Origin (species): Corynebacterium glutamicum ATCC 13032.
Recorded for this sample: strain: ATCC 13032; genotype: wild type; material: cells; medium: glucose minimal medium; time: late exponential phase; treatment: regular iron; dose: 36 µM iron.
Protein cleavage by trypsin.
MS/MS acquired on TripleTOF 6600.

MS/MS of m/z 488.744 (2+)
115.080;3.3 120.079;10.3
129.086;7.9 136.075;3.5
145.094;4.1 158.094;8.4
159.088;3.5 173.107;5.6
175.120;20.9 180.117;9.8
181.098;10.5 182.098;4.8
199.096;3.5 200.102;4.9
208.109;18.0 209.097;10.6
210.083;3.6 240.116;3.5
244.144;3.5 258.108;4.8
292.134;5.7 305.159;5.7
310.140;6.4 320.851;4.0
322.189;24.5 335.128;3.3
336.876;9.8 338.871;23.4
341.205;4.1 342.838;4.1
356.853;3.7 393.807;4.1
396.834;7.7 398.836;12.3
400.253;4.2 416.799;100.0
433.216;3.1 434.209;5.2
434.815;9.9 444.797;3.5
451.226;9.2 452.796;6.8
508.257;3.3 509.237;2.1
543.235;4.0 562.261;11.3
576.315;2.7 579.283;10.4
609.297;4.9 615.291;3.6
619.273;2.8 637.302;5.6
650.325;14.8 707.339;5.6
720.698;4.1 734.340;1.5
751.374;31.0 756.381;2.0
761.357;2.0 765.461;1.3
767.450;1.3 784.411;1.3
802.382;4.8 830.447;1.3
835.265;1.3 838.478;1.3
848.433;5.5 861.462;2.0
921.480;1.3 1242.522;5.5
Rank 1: QPTAQEFR, probability 0.99
Modifications: none
Theoretical neutral mass: 975.4774 Da
Share of listed intensity explained: 37%
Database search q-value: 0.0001
Organism: Corynebacterium glutamicum
Matched peaks:
- y1, 175.120
- y2, 322.189
- y3, 451.226
- y4, 579.283
- y5, 650.325
- y6, 751.374
- y7, 848.433
- b7, 802.382
- y1-NH3, 158.094
- y2-NH3, 305.159
- y3-H2O, 433.216
- y3-NH3, 434.209
- y4-NH3, 562.261
- y6-NH3, 734.340
- b2-H2O, 208.109
- b3-NH3, 310.140
- b5-H2O, 508.257
- b5-NH3, 509.237
- b6-H2O, 637.302
- imm F, 120.079